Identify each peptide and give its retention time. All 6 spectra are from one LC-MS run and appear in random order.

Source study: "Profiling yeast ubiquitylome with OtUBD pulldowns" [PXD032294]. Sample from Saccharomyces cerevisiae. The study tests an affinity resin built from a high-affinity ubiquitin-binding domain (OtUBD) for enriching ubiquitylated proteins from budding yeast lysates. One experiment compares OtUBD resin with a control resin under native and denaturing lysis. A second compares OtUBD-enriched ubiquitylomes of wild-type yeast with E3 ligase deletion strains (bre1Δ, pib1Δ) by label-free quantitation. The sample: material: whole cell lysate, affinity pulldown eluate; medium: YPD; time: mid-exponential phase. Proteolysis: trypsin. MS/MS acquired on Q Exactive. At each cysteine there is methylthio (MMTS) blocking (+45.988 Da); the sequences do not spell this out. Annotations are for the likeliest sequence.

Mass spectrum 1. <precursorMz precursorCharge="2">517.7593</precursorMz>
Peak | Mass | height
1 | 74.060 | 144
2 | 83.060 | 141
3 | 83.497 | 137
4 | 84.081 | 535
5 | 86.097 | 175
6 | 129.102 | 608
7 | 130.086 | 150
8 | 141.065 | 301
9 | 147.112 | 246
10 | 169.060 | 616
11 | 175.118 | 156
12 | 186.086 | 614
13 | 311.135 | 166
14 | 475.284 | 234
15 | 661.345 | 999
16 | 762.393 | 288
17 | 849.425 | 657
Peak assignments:
* 661.345 = y(6)
* 849.425 = y(8)
* 169.060 = b(2)-NH3
* 186.086 = b(2)
* 129.102 = y(1)-H2O
* 84.081 = imm K-NH3
* 762.393 = y(7)
* 147.112 = y(1)
* 475.284 = y(4)
* 86.097 = imm L/I
* 130.086 = y(1)-NH3
* 74.060 = imm T
Best candidate: ANSTGESLQK, high, 99%
RT: 24.9 min

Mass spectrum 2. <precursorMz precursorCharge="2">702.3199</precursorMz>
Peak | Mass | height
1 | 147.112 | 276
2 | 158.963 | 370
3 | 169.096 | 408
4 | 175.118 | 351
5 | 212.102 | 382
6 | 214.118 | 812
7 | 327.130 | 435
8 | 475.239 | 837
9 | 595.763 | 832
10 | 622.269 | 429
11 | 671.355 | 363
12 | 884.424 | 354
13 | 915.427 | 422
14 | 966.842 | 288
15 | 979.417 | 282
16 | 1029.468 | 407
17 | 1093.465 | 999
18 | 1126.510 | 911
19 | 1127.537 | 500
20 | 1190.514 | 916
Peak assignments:
* 1093.465 = y(8)
* 1190.514 = y(9)
* 475.239 = y(3)
* 595.763 = y(9)^2+
* 214.118 = b(2)
* 327.130 = internal PND
* 622.269 = y(4)
* 915.427 = y(7)-CH4SO
* 1029.468 = y(8)-CH4SO
* 212.102 = internal NP
* 671.355 = y(5)-CH4SO
* 175.118 = y(1)
* 979.417 = y(7)
Best candidate: VNPNDELM(+15.99)WNR, high, 99%
RT: 81.8 min

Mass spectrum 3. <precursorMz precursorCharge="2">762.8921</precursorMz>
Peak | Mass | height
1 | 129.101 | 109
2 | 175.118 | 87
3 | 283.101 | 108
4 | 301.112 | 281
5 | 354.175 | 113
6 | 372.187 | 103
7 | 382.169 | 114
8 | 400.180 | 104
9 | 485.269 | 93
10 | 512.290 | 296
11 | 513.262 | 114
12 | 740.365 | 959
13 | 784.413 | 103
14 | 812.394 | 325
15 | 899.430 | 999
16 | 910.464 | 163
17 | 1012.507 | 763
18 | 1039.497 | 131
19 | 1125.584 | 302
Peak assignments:
* 899.430 = y(9)
* 1012.507 = y(10)
* 812.394 = y(8)
* 1125.584 = y(11)
* 512.290 = y(4)
* 301.112 = b(3)
* 513.262 = b(5)
* 382.169 = b(4)-H2O
* 283.101 = b(3)-H2O
* 400.180 = b(4)
* 372.187 = a(4)
* 485.269 = a(5)
* 175.118 = y(1)
Best candidate: EGNVLISGGADHTVR, high, 99%
RT: 61.0 min

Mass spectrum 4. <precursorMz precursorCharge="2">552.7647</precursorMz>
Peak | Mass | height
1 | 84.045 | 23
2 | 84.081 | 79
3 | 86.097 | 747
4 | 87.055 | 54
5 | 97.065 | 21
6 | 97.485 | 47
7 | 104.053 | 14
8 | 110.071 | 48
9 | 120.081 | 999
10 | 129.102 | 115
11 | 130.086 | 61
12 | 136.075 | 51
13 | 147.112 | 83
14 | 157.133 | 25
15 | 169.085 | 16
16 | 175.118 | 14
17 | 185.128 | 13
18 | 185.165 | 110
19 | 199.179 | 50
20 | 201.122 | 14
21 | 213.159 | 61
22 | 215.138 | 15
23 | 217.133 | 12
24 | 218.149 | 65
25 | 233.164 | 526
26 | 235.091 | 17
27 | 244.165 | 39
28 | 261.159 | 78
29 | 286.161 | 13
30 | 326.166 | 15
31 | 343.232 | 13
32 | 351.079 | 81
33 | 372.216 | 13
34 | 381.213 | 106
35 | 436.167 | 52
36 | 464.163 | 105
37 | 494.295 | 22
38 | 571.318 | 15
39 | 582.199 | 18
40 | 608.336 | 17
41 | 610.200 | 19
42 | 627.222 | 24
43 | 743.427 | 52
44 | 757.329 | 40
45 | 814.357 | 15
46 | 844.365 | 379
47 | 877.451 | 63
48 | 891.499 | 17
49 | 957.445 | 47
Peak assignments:
* 120.081 = imm F
* 86.097 = imm L/I
* 233.164 = a(2)
* 844.365 = y(7)
* 129.102 = y(1)-H2O
* 381.213 = y(3)
* 464.163 = internal LSCN
* 147.112 = y(1)
* 351.079 = internal SCN
* 84.081 = imm K-NH3
* 261.159 = b(2)
* 218.149 = y(2)
* 130.086 = y(1)-NH3
* 87.055 = imm N
* 136.075 = imm Y
* 957.445 = y(8)
* 757.329 = y(6)
* 494.295 = y(4)
* 608.336 = y(5)
* 201.122 = y(2)-NH3
Best candidate: FLSCNLYAK, high, 99%
RT: 121.6 min

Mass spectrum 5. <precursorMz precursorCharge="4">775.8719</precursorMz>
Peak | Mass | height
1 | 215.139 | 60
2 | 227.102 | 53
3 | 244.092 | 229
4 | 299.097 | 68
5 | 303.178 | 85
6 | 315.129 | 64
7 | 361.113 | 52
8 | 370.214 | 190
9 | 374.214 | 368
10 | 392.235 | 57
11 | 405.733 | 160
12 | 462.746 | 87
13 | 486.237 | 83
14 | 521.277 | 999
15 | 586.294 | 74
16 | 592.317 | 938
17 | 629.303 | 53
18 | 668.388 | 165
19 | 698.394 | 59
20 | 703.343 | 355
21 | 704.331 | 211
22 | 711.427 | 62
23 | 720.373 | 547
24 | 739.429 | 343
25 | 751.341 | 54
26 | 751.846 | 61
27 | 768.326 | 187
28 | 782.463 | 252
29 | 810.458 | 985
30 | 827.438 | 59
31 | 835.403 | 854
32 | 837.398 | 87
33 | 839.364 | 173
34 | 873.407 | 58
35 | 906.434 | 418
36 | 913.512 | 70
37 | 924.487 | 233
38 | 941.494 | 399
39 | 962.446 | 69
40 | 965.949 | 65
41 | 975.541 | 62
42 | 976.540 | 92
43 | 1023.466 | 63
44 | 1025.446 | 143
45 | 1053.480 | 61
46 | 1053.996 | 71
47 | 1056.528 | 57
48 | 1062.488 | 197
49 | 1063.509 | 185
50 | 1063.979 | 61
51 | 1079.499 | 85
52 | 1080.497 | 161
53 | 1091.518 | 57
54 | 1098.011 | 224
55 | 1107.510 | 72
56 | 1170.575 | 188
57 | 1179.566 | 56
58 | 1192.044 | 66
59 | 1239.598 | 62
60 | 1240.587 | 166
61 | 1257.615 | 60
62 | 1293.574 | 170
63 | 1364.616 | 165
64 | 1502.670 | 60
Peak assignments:
* 521.277 = y(4)
* 810.458 = b(8)
* 592.317 = y(5)
* 835.403 = y(7)
* 720.373 = y(6)
* 906.434 = y(8)
* 941.494 = b(9)
* 374.214 = y(3)
* 703.343 = y(6)-NH3
* 739.429 = b(7)
* 782.463 = a(8)
* 924.487 = b(9)-NH3
* 244.092 = internal DQ
* 1098.011 = b(22)^2+
* 1062.488 = b(21)^2+
* 370.214 = b(7)^2+
* 1170.575 = b(11)
* 1293.574 = y(12)
* 1240.587 = b(12)-NH3
* 668.388 = b(6)
* 1364.616 = y(13)
* 1080.497 = y(21)^2+
* 405.733 = b(8)^2+
* 462.746 = b(9)-NH3^2+
* 303.178 = y(2)
* 1053.996 = b(21)-NH3^2+
* 965.949 = y(19)^2+
* 315.129 = internal ADQ
* 1023.466 = y(20)^2+
* 1239.598 = b(12)-H2O
* 711.427 = a(7)
* 751.846 = y(14)^2+ isotope
* 1053.480 = b(21)-H2O^2+
* 1257.615 = b(12)
* 1091.518 = y(10)
* 751.341 = y(14)^2+
* 629.303 = b(12)^2+
Best candidate: RPPGIFAAMNDSVATAHADSNAADQAFAQR, high, 99%
RT: 127.0 min

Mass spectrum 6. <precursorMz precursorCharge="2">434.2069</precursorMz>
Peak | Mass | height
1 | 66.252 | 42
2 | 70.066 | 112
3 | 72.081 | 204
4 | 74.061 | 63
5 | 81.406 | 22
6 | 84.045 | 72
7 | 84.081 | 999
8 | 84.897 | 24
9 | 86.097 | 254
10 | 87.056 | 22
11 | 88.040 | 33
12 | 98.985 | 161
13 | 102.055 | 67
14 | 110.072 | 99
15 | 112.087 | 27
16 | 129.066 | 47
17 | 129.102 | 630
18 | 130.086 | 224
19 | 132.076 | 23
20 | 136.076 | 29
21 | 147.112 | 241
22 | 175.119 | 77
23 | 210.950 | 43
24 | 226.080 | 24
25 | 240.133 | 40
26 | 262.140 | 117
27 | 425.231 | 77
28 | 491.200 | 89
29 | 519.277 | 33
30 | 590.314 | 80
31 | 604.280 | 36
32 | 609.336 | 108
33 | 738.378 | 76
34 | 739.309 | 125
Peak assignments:
* 84.081 = imm K-NH3
* 129.102 = y(1)-H2O
* 147.112 = y(1)
* 130.086 = y(1)-NH3
* 72.081 = imm V
* 739.309 = y(7)
* 262.140 = y(2)
* 590.314 = y(6)
* 519.277 = y(5)
* 88.040 = imm D
Best candidate: KCAASVDK, high, 99%
RT: 26.1 min